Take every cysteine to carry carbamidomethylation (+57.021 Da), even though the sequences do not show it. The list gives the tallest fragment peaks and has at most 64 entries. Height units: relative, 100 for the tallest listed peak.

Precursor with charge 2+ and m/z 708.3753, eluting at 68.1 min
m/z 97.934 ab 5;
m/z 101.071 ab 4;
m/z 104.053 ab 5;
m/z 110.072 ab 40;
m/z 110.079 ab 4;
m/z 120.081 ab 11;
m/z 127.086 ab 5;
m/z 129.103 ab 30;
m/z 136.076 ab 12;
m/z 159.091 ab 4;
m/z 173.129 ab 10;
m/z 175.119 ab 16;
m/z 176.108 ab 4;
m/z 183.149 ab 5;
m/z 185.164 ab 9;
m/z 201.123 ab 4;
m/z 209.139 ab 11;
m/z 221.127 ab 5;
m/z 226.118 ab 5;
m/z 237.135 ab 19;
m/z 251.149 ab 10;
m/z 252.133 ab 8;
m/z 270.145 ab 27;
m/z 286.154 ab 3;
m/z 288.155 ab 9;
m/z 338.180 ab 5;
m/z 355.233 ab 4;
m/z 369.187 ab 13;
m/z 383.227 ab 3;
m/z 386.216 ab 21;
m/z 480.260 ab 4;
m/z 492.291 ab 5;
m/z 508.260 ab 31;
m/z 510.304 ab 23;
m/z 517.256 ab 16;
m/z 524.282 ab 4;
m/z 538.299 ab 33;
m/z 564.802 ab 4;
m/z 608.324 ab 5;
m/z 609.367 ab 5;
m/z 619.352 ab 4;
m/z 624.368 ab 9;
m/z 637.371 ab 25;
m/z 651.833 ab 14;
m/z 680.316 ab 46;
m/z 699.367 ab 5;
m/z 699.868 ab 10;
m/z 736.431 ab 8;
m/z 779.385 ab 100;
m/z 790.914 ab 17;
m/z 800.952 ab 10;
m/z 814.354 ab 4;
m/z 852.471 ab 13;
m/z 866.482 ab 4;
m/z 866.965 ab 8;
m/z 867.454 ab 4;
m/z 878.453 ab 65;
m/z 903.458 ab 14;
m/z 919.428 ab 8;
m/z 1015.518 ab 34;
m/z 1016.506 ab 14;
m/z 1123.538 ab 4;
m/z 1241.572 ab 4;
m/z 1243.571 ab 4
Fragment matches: 104.053 Imm-M, 110.072 Imm-H, 136.076 Imm-Y, 173.129 a2+, 175.119 y1+, 201.123 b2+, 209.139 HV-CO internal, 237.135 HV internal, 251.149 LH internal, 270.145 b3-H2O+, 288.155 b3+, 338.180 SLH internal, 369.187 y3-NH3+, 383.227 b4-H2O+, 386.216 y3+, 508.260 y8++, 510.304 a5+, 517.256 y4+, 538.299 b5+, 564.802 y9++, 608.324 y10++, 619.352 b6-H2O+, 637.371 b6+, 651.833 y11++, 680.316 y5+, 699.367 precursor-H2O++, 699.868 precursor-NH3++, 736.431 b7+, 779.385 y6+, 878.453 y7+, 1015.518 y8+
Candidates, best first: {"LSSLHVVYMPNR": "99%"}
Modified residues: none
Molecular formula: C63H102N18O17S
Explained intensity: 72%
Cleavages seen: 10 of 11
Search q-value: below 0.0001
Residues the ladder does not order: P10-N11

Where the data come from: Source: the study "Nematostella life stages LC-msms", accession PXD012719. Organism(s): Nematostella vectensis. The digestion used trypsin. The mass spectrometer used was Q Exactive, with HCD as the fragmentation method.